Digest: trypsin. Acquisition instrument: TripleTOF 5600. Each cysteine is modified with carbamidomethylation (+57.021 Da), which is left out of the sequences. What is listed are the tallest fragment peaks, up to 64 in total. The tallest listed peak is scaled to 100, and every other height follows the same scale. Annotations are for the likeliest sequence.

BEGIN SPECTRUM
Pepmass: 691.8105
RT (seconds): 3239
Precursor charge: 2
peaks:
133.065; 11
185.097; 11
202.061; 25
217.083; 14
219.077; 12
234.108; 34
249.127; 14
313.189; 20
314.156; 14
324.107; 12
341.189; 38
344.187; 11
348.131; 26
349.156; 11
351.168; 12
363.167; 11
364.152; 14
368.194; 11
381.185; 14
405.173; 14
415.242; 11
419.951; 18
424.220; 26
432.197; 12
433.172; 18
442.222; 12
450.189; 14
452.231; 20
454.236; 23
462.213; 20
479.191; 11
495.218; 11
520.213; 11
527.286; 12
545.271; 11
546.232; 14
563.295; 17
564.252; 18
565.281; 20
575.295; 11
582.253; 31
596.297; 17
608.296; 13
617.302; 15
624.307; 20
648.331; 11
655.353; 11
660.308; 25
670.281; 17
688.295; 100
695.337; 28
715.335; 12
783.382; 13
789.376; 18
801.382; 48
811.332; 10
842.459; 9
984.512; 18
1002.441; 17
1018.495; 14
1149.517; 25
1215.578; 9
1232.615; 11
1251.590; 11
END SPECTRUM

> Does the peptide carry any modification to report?
Yes. Present: oxidation on M2.

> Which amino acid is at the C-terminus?
N, that is, asparagine.

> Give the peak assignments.
217.083 is y2-NH3+; 219.077 is b2+; 234.108 is y2+; 363.167 is y3-H2O+; 364.152 is y3-NH3+; 495.218 is y4+; 564.252 is y5-H2O+; 582.253 is y5+; 670.281 is b7-H2O+; 688.295 is b7+; 695.337 is y6+; 783.382 is b8-H2O+; 801.382 is b8+; 1002.441 is b10+; 1018.495 is y10-NH3+; 1149.517 is b11+

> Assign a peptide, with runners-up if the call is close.
AM[Oxidation]EPSGVISNFTN
How sure: 0.99

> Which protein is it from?
Allene oxide cyclase 3, chloroplastic (AOC3, Q9LS01), residues 246 to 258.

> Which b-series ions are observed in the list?
b2, b7, b8, b10 and b11.

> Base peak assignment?
Ion: b7+. m/z: 688.295. Corresponds to the first 7 residues (AMEPSGV), charge 1+.

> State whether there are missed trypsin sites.
None were missed.